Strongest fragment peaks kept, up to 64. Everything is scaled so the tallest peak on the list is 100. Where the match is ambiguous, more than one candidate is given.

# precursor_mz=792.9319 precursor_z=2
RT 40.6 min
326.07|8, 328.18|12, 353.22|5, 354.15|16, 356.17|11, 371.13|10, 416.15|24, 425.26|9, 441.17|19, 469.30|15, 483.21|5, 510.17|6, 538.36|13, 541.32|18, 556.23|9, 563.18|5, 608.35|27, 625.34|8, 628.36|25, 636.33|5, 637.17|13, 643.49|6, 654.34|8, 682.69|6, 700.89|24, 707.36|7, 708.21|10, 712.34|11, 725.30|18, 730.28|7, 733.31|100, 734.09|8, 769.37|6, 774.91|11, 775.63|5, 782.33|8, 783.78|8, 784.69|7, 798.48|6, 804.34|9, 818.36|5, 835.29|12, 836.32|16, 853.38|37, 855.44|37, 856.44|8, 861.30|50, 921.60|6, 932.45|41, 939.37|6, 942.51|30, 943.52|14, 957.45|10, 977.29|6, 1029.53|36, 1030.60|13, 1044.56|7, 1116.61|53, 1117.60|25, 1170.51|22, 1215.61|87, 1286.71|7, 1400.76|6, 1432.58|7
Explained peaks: 328.18 (a5); 356.17 (b5); 469.30 (b6); 538.36 (b7-H2O); 541.32 (y5); 556.23 (b7); 625.34 (b8-H2O); 628.36 (y6); 643.49 (b8); 700.89 (y16++); 712.34 (b9-H2O); 730.28 (b9); 769.37 (b10-H2O); 783.78 (precursor-H2O++); 798.48 (y8); 855.44 (y9); 856.44 (y9 isotope); 939.37 (b12-H2O); 942.51 (y10); 943.52 (y10 isotope); 957.45 (b12); 1029.53 (y11); 1030.60 (y11 isotope); 1044.56 (b13); 1116.61 (y12); 1117.60 (y12 isotope); 1286.71 (y14); 1400.76 (y16); 1432.58 (b17)
Potential peptides:
1) AIGGGLSSSGGLSSSTIK[Label:13C(6)] | almost certain, 99%
Modifications: a heavy SILAC label on K18; Formula: C59[13C]6H115N19O26; Precursor mass error: +1.9 ppm; Intensity explained: 41%; Bond coverage: 11 of 17; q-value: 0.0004; Observed mass: 1583.849 Da; Order not fixed by the main ion series: A1-I2, G11-L12, S14-I17

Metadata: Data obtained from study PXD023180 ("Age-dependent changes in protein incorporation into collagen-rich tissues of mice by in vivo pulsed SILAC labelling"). Sample origin: Mus musculus. Recorded for this sample: treatment: pulsed SILAC heavy lysine diet. Protease: trypsin. Fragmentation = CID. Fragment masses are of low resolution, good to about 0.5 m/z.